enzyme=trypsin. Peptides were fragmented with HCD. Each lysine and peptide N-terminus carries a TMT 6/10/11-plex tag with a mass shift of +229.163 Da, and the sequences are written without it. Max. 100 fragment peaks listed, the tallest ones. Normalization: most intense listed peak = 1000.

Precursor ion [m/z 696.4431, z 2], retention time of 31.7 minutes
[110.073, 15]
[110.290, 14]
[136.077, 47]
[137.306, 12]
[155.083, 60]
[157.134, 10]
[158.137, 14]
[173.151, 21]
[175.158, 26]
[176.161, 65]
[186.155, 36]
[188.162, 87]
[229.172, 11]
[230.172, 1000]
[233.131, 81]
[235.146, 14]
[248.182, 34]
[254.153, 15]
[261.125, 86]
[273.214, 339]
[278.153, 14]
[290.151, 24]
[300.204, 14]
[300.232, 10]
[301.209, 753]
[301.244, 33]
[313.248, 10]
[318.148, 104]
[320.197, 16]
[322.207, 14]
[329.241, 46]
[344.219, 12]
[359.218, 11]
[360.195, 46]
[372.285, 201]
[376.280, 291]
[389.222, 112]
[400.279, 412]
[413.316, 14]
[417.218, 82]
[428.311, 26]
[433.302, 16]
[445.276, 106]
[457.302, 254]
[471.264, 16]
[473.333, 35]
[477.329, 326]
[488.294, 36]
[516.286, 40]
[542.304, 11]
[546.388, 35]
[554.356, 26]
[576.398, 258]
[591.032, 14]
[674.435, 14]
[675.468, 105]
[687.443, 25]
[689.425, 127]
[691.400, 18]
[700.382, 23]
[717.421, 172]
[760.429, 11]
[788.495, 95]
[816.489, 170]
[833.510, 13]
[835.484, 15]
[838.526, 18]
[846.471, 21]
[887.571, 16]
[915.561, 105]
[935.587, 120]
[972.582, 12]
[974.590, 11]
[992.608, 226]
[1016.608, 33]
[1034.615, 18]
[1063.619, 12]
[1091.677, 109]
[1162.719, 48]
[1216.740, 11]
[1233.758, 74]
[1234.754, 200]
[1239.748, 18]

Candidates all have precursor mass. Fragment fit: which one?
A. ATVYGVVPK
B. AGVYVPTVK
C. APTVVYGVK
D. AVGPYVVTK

D: AVGPYVVTK. Match counts for b and y ions: 5 for A, 8 for B, 4 for C and 16 for D.

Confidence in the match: almost certain
Peak assignments: {"136.077": "immonium Y", "155.083": "internal GP", "230.172": "cleaved tag", "233.131": "internal PY-CO", "254.153": "internal VGP", "261.125": "internal PY", "273.214": "a1", "301.209": "b1", "318.148": "internal GPY", "360.195": "internal PYV", "372.285": "a2", "376.280": "y1", "400.279": "b2", "417.218": "internal VGPY", "457.302": "b3", "477.329": "y2", "488.294": "y7-NH3^2+", "554.356": "b4", "576.398": "y3", "675.468": "y4", "687.443": "precursor-H2O^2+", "689.425": "a5", "717.421": "b5", "788.495": "a6", "816.489": "b6", "838.526": "y5", "915.561": "b7", "935.587": "y6", "974.590": "y7-H2O", "992.608": "y7", "1016.608": "b8", "1091.677": "y8"}